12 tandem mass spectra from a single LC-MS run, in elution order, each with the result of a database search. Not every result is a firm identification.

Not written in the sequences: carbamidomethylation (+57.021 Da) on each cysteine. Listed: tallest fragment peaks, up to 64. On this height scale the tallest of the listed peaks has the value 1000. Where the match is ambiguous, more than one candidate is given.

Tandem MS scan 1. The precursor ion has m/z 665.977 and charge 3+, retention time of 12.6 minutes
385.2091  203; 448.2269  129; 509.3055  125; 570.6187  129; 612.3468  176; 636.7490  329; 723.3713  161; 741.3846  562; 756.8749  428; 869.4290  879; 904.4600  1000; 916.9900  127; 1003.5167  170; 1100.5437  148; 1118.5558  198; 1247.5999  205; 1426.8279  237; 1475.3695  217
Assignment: TS(ph)SKHKEDVYENLHTK
How sure: possible
Other contenders: T(ph)SSKHKEDVYENLHTK (unlikely); TSS(ph)KHKEDVYENLHTK (unlikely)
The doubt is over which residue is modified.
Source protein: Tyrosine-protein phosphatase non-receptor type 6 (PTPN6, P29350)
Observed mass: 1994.909 Da
What each peak is (first sequence): 612.3468 -> y(5), 723.3713 -> y(6)-H2O, 741.3846 -> y(6), 756.8749 -> y(12)²⁺, 904.4600 -> y(7), 1003.5167 -> y(8), 1100.5437 -> y(9)-H2O, 1118.5558 -> y(9), 1247.5999 -> y(10)

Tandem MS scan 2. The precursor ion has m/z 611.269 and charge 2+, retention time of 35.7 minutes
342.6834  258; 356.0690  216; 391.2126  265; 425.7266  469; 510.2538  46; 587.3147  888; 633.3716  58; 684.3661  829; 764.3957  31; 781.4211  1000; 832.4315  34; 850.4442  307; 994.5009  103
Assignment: SWS(ph)PPPEVSR
How sure: probable
Mods: phosphorylation on S3
Molecular formula: C51H77N14O19P
Calculated monoisotopic mass: 1220.5227 Da
Share of listed intensity explained: 91%
Bond coverage: 3 of 9
Source protein: Acetyl-coenzyme A synthetase, cytoplasmic (ACSS2, Q9NR19)
Observed mass: 1220.523 Da
Order not fixed by the main ion series: S1-S3, P6-R10
What each peak is: 342.6834 -> y(6)²⁺, 391.2126 -> y(7)²⁺, 425.7266 -> y(8)-H3PO4²⁺, 510.2538 -> internal PPEVS, 587.3147 -> y(5), 684.3661 -> y(6), 764.3957 -> y(7)-NH3, 781.4211 -> y(7), 850.4442 -> y(8)-H3PO4

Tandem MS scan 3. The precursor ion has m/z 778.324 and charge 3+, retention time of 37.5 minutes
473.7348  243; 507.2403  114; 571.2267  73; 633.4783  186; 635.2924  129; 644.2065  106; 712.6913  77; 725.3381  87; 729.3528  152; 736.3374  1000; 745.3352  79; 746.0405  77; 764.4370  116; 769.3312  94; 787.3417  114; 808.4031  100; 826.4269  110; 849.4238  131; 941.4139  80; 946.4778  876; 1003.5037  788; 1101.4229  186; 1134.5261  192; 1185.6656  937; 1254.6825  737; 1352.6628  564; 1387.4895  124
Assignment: (ac)-AS(ph)PEHPGSPGCMGPITQCTAR
How sure: probable
Other contenders: (ac)-ASPEHPGS(ph)PGCMGPITQCTAR (unlikely)
The doubt is over which residue is modified.
Mods: acetylation on the N-terminus and phosphorylation on S2
Molecular formula: C91H146N29O35PS3
Calculated monoisotopic mass: 2331.9436 Da
Share of listed intensity explained: 55%
Bond coverage: 8 of 20
Source protein: Sorting nexin-20 (SNX20, Q7Z614)
Observed mass: 2331.950 Da
Order not fixed by the main ion series: A1-H5, P6-C11, C18-R21
What each peak is (first sequence): 473.7348 -> y(8)²⁺, 507.2403 -> y(4), 635.2924 -> y(5), 644.2065 -> b(5), 736.3374 -> y(6), 787.3417 -> b(8)-H3PO4, 849.4238 -> y(7), 941.4139 -> b(10)-H3PO4, 946.4778 -> y(8), 1003.5037 -> y(9), 1101.4229 -> b(11)-H3PO4, 1134.5261 -> y(10), 1387.4895 -> b(13)

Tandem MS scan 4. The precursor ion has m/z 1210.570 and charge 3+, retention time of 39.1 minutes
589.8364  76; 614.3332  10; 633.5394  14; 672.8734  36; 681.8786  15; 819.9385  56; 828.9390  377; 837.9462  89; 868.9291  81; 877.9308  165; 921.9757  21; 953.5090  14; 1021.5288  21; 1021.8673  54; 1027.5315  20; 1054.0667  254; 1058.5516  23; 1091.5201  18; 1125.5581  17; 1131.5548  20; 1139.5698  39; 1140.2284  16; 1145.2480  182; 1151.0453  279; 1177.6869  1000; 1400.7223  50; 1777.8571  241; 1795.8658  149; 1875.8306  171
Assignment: WGQPPS(ph)PTPVPRPPDADPNTPS(ph)PKPLEGRPER
How sure: unlikely
Other contenders: WGQPPS(ph)PTPVPRPPDADPNT(ph)PSPKPLEGRPER (unlikely); WGQPPSPT(ph)PVPRPPDADPNTPS(ph)PKPLEGRPER (unlikely); WGQPPSPT(ph)PVPRPPDADPNT(ph)PSPKPLEGRPER (unlikely)
The doubt is over which residue is modified.
Observed mass: 3628.688 Da
What each peak is (first sequence): 589.8364 -> y(10)²⁺, 614.3332 -> y(5), 672.8734 -> y(12)-H3PO4²⁺, 828.9390 -> y(15)-H3PO4²⁺, 868.9291 -> y(15)-H2O²⁺, 877.9308 -> y(15)²⁺, 921.9757 -> y(17)-H3PO4²⁺, 953.5090 -> y(8), 1777.8571 -> b(17)-H3PO4, 1875.8306 -> b(17)

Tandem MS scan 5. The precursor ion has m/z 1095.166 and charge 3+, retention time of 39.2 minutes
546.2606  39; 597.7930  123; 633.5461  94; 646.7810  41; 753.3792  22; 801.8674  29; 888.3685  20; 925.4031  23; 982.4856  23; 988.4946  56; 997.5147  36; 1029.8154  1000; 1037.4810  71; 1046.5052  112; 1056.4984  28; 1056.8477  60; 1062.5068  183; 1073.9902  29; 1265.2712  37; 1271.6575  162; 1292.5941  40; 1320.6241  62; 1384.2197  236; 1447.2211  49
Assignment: HGGS(ph)PQPLATTPLSQEPVNPPSEAS(ph)PTRDR
How sure: possible
Other contenders: HGGS(ph)PQPLATTPLSQEPVNPPS(ph)EASPTRDR (unlikely); HGGS(ph)PQPLATTPLSQEPVNPPSEASPT(ph)RDR (unlikely)
The doubt is over which residue is modified.
Observed mass: 3282.476 Da
What each peak is (first sequence): 597.7930 -> y(11)-H3PO4²⁺, 646.7810 -> y(11)²⁺, 801.8674 -> y(14)²⁺, 925.4031 -> b(9), 1062.5068 -> p-H3PO4³⁺, 1271.6575 -> y(24)-H3PO4²⁺, 1320.6241 -> y(24)²⁺, 1384.2197 -> y(26)-H3PO4²⁺

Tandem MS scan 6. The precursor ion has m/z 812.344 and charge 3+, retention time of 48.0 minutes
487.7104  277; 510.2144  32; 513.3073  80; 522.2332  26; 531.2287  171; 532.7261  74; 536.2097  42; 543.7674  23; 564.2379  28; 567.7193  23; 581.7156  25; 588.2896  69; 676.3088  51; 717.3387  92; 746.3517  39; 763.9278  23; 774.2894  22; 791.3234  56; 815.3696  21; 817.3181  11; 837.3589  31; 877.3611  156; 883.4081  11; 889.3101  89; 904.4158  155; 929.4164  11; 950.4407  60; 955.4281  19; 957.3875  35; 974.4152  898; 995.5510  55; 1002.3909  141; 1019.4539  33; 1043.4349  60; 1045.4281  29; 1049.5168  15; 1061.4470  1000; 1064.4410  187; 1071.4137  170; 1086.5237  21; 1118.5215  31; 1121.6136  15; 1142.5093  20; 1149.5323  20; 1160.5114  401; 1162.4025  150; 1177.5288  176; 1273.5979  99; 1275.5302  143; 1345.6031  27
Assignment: SAS(ph)PHDVDLCLVSPCEFEHR
How sure: probable
Other contenders: S(ph)ASPHDVDLCLVSPCEFEHR (unlikely)
The doubt is over which residue is modified.
Mods: phosphorylation on S3
Molecular formula: C99H152N29O37PS2
Calculated monoisotopic mass: 2434.0083 Da
Share of listed intensity explained: 79%
Bond coverage: 10 of 19
Source protein: Microtubule-associated protein 1S (MAP1S, Q66K74)
Observed mass: 2434.010 Da
Order not fixed by the main ion series: S1-V7, F17-R20
What each peak is (first sequence): 487.7104 -> y(7)²⁺, 531.2287 -> y(8)²⁺, 532.7261 -> b(10)-H3PO4²⁺, 564.2379 -> internal PHDVD, 581.7156 -> b(10)²⁺, 588.2896 -> y(4), 676.3088 -> b(7)-H3PO4, 717.3387 -> y(5), 774.2894 -> b(7), 791.3234 -> b(8)-H3PO4, 877.3611 -> y(6), 889.3101 -> b(8), 904.4158 -> b(9)-H3PO4, 929.4164 -> y(15)-H2O²⁺, 957.3875 -> y(7)-NH3, 974.4152 -> y(7), 1002.3909 -> b(9), 1043.4349 -> y(8)-H2O, 1061.4470 -> y(8), 1064.4410 -> b(10)-H3PO4, 1142.5093 -> y(9)-H2O, 1160.5114 -> y(9), 1177.5288 -> b(11)-H3PO4, 1273.5979 -> y(10)

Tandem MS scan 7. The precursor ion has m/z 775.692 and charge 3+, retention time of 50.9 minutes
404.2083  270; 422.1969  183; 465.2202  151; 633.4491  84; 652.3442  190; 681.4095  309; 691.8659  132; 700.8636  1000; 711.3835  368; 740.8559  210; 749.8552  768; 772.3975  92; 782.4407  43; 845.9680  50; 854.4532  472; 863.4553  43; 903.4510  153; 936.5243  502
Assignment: SS(ph)PPAPPLPPGSGS(ph)PGTPQALPR
How sure: possible
Other contenders: S(ph)SPPAPPLPPGSGS(ph)PGTPQALPR (unlikely); SS(ph)PPAPPLPPGS(ph)GSPGTPQALPR (unlikely)
The doubt is over which residue is modified.
Source protein: SH3 domain-binding protein 1 (SH3BP1, Q9Y3L3)
Observed mass: 2324.054 Da
What each peak is (first sequence): 652.3442 -> y(14)-H3PO4²⁺, 681.4095 -> y(6), 700.8636 -> y(15)-H3PO4²⁺, 740.8559 -> y(15)-H2O²⁺, 749.8552 -> y(15)²⁺, 854.4532 -> y(18)-H3PO4²⁺, 903.4510 -> y(18)²⁺, 936.5243 -> y(9)

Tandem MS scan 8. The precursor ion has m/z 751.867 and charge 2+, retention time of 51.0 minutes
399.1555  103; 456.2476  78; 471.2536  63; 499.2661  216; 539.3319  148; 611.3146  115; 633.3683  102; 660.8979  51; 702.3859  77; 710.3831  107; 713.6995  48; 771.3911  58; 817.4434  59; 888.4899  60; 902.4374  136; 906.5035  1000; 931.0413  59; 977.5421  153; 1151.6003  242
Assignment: AS(ph)LSSAPVVLVGDHA
How sure: likely
Other contenders: ASLS(ph)SAPVVLVGDHA (unlikely)
The doubt is over which residue is modified.
Source protein: MAP kinase-interacting serine/threonine-protein kinase 2 (MKNK2, Q9HBH9)
Observed mass: 1501.719 Da
What each peak is (first sequence): 611.3146 -> y(6), 710.3831 -> y(7), 888.4899 -> y(9)-H2O, 906.5035 -> y(9), 977.5421 -> y(10), 1151.6003 -> y(12)

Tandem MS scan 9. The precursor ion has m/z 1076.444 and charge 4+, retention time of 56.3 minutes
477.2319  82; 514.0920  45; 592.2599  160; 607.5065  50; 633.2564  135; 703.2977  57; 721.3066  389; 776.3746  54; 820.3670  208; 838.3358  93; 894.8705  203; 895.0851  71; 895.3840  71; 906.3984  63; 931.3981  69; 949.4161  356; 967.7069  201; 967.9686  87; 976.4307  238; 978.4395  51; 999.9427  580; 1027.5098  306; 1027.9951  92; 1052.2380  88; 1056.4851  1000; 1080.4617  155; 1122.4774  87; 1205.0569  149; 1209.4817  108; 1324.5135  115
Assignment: (ac)-AGEGDQQDAAHNMGNHLPLLPAES(ph)EEEDEM(ox)EVEDQDSK
How sure: likely
Other contenders: (ac)-AGEGDQQDAAHNM(ox)GNHLPLLPAES(ph)EEEDEMEVEDQDSK (unlikely)
The doubt is over which residue is modified.
Source protein: Protein cereblon (CRBN, Q96SW2)
Observed mass: 4301.747 Da
What each peak is (first sequence): 477.2319 -> y(4), 592.2599 -> y(5), 703.2977 -> y(6)-H2O, 721.3066 -> y(6), 820.3670 -> y(7), 838.3358 -> b(16)²⁺, 894.8705 -> b(17)²⁺, 931.3981 -> y(8)-H2O, 949.4161 -> y(8), 999.9427 -> b(19)²⁺, 1056.4851 -> b(20)²⁺, 1205.0569 -> b(23)²⁺, 1209.4817 -> y(20)²⁺

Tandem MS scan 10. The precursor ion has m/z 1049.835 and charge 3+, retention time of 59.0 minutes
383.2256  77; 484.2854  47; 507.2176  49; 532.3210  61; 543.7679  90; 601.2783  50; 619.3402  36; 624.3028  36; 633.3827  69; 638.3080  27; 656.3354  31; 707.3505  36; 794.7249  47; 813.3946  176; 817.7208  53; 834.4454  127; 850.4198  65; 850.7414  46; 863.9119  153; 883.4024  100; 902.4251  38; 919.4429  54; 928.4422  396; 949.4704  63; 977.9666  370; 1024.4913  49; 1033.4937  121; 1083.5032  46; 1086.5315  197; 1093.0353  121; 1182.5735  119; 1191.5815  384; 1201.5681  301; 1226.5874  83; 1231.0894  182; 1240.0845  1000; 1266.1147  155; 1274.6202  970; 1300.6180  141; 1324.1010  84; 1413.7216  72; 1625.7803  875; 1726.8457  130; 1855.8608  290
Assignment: TVSLTPS(ph)PTTQVETPDLVDHDNTSPLFR
How sure: likely
Other contenders: TVSLT(ph)PSPTTQVETPDLVDHDNTSPLFR (unlikely)
The doubt is over which residue is modified.
Observed mass: 3146.483 Da
What each peak is (first sequence): 383.2256 -> b(4)-H2O, 484.2854 -> b(5)-H2O, 532.3210 -> y(4), 543.7679 -> y(9)²⁺, 601.2783 -> y(10)²⁺, 707.3505 -> y(12)²⁺, 813.3946 -> y(14)²⁺, 834.4454 -> y(7), 863.9119 -> y(15)²⁺, 919.4429 -> y(16)-H2O²⁺, 928.4422 -> y(16)²⁺, 949.4704 -> y(8), 977.9666 -> y(17)²⁺, 1033.4937 -> y(18)-NH3²⁺, 1086.5315 -> y(9), 1182.5735 -> y(21)-H2O²⁺, 1191.5815 -> y(21)²⁺, 1201.5681 -> y(10), 1274.6202 -> b(12)-H2O, 1300.6180 -> y(11), 1413.7216 -> y(12), 1625.7803 -> y(14), 1726.8457 -> y(15), 1855.8608 -> y(16)

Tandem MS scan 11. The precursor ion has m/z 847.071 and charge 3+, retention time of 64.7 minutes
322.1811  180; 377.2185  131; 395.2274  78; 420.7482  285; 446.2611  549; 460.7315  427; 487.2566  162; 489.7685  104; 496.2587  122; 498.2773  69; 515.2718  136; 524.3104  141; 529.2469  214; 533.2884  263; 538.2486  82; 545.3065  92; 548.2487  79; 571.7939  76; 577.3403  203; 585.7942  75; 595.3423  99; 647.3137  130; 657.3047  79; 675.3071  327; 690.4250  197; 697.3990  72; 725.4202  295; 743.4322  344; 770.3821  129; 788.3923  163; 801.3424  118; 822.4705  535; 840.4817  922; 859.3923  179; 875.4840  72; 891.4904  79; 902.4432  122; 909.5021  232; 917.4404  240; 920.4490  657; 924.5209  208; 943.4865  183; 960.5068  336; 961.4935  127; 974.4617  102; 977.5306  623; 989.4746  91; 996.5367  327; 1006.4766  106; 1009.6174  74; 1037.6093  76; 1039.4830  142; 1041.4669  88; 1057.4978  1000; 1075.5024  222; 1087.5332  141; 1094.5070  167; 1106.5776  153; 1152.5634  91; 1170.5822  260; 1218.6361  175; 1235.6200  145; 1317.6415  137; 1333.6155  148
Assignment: T(ph)PSPLVLEGTIEQSSPPLS(ph)PTTK
How sure: possible
Other contenders: TPS(ph)PLVLEGTIEQSSPPLS(ph)PTTK (unlikely); T(ph)PSPLVLEGTIEQSS(ph)PPLSPTTK (unlikely); TPS(ph)PLVLEGTIEQSS(ph)PPLSPTTK (unlikely)
The doubt is over which residue is modified.
Source protein: Lymphocyte-specific protein 1 (LSP1, P33241)
Observed mass: 2538.191 Da
What each peak is (first sequence): 395.2274 -> internal PSPL, 446.2611 -> y(4), 460.7315 -> y(8)²⁺, 577.3403 -> b(6)-H3PO4, 647.3137 -> a(6), 657.3047 -> b(6)-H2O, 675.3071 -> b(6), 690.4250 -> b(7)-H3PO4, 725.4202 -> y(7)-H3PO4, 770.3821 -> b(7)-H2O, 788.3923 -> b(7), 822.4705 -> y(8)-H3PO4, 902.4432 -> y(8)-H2O, 909.5021 -> y(9)-H3PO4, 917.4404 -> b(8), 920.4490 -> y(8), 974.4617 -> b(9), 977.5306 -> b(10)-H3PO4, 989.4746 -> y(9)-H2O, 996.5367 -> y(10)-H3PO4, 1057.4978 -> b(10)-H2O, 1075.5024 -> b(10), 1087.5332 -> y(20)²⁺, 1094.5070 -> y(10), 1170.5822 -> b(11)-H2O, 1317.6415 -> b(12), 1333.6155 -> y(12)-H2O

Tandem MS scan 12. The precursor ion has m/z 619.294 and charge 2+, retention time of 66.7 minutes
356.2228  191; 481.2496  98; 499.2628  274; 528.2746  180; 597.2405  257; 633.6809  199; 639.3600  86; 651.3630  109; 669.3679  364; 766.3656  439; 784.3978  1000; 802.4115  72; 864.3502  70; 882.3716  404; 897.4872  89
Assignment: (ac)-SLLDGLASS(ph)PR
How sure: likely
Other contenders: (ac)-SLLDGLAS(ph)SPR (unlikely)
The doubt is over which residue is modified.
Source protein: Transforming growth factor beta regulator 1 (TBRG1, Q3YBR2)
Observed mass: 1236.573 Da
What each peak is (first sequence): 356.2228 -> b(3), 499.2628 -> y(5)-H3PO4, 528.2746 -> b(5), 597.2405 -> y(5), 669.3679 -> y(7)-H3PO4, 784.3978 -> y(8)-H3PO4, 864.3502 -> y(8)-H2O, 882.3716 -> y(8), 897.4872 -> y(9)-H3PO4

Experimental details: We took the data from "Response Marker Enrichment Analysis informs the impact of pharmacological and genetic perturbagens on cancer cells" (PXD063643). Source species: Homo sapiens. This study builds and validates an enrichment method, Response Marker Enrichment Analysis, for inferring the effects of drugs on cancer cells from proteomics data. In this phosphoproteomics set, three acute myeloid leukaemia cell lines (P31/FUJ, MV4-11, HL-60) were treated with cytarabine for 2, 6 or 24 hours or left as controls, in triplicate, to build compound activity marker signatures. Experimental condition: strain: MV4-11; material: acute myeloid leukaemia cell line cells; health: acute myeloid leukaemia; extract: phosphopeptide enrichment (TiO2). Proteolysis was carried out with trypsin. MS instrument: Q Exactive.